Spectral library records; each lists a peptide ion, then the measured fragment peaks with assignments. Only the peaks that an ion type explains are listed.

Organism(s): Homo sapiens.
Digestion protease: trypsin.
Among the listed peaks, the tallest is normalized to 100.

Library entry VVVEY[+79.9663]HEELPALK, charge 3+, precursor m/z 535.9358
- 260.200,26.7 y2
- 428.292,20.4 y4
- 509.235,11.6 int. HEEL
- 590.276,59.5 y9++
- 654.798,21.4 y10++
- 655.305,22.9 y10++ iso1
- 670.409,16.4 y6
- 936.518,12.5 y8
- 1407.646,72.0 y11
- 1506.732,100.0 y12
Probability: 99%